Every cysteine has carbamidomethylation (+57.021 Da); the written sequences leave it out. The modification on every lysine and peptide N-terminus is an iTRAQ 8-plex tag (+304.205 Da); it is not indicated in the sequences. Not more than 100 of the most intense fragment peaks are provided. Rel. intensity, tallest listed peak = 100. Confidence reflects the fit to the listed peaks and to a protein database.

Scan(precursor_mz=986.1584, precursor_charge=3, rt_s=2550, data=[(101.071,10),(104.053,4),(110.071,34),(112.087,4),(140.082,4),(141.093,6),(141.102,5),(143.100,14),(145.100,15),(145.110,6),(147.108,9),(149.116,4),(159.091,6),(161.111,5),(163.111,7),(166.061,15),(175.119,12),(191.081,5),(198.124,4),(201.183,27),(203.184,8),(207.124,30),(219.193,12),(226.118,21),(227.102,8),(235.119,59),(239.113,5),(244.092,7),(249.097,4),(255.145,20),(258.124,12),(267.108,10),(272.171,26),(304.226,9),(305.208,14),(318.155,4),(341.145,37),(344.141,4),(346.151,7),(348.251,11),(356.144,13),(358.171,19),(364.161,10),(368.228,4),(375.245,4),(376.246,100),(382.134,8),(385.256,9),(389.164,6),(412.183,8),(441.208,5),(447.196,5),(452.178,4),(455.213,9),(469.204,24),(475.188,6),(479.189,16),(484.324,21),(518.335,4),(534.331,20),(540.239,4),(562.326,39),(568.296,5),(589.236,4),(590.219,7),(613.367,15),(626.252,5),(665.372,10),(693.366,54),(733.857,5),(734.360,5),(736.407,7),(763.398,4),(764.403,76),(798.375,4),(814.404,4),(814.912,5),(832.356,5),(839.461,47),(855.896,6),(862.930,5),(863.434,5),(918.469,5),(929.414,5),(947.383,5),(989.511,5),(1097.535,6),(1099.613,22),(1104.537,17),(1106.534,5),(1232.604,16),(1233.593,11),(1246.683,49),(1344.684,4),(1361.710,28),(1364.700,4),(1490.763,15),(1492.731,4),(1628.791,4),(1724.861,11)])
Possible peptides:
- AWMAPQDQPHEN[+0.9840]FIFPEEVLPR, probability 99%
Mods: deamidation on N12
Error: +0.1 ppm
Intensity explained: 78%
Bonds covered: 18 of 21
Protein: Photosystem II D2 protein (psbD1, B0JR69)
Residues whose order the peaks leave open: P5-Q6, I14-F15, P16-E17
Fragment annotation:
m/z 101.071: Q immonium
m/z 104.053: M immonium
m/z 110.071: H immonium
m/z 112.087: R-NH3 immonium
m/z 159.091: W immonium
m/z 175.119: y1
m/z 198.124: int PQ-CO
m/z 207.124: int PH-CO
m/z 226.118: int PQ
m/z 227.102: int PE
m/z 235.119: int PH
m/z 239.113: int HE-CO
m/z 244.092: int QD
m/z 249.097: int HE-H2O
m/z 255.145: y2-NH3
m/z 267.108: int HE
m/z 272.171: y2
m/z 341.145: int PQD
m/z 346.151: int PHE-H2O
m/z 348.251: a1
m/z 356.144: int PEE
m/z 364.161: int PHE
m/z 368.228: y3-NH3
m/z 376.246: b1
m/z 382.134: int HEN[+0.9840]
m/z 385.256: y3
m/z 389.164: int WMA
m/z 412.183: int APQD
m/z 455.213: int PEEV
m/z 469.204: int PQDQ
m/z 479.189: int PHEN[+0.9840]
m/z 484.324: y4
m/z 534.331: a2
m/z 562.326: b2
m/z 568.296: int PEEVL
m/z 613.367: y5
m/z 626.252: int PHEN[+0.9840]F
m/z 665.372: a3
m/z 693.366: b3
m/z 733.857: b10++
m/z 734.360: b10++ M+1
m/z 736.407: a4
m/z 764.403: b4
m/z 798.375: b11++
m/z 814.404: y13++
m/z 814.912: y13++ M+1
m/z 839.461: y7
m/z 855.896: b12++
m/z 862.930: y14++
m/z 863.434: y14++ M+1
m/z 929.414: b13++
m/z 989.511: b6
m/z 1099.613: y9
m/z 1104.537: b7
m/z 1232.604: b8
m/z 1246.683: y10
m/z 1344.684: y11-NH3
m/z 1361.710: y11
m/z 1490.763: y12
m/z 1724.861: y14

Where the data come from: The sample material stems from Microcystis aeruginosa. Cells ground in liquid nitrogen, TCA/acetone precipitation, SDT lysis, FASP trypsin digestion, 8-plex iTRAQ labelling, pooled, SCX fractionation into 15 fractions, C18 nanoLC-MS/MS (60 min) on Q Exactive, positive mode, top-10 HCD. Sample details: strain: FACHB-905; material: cells; medium: BG-11 with varied phosphorus; time: 7 days; mixed conditions: phosphorus 5.4 mg/L (2 replicates), 0.054 mg/L (3 replicates), 0 mg/L (3 replicates); fraction: SCX fraction 7. Digestion enzyme: trypsin. Acquisition: HCD on Q Exactive HF.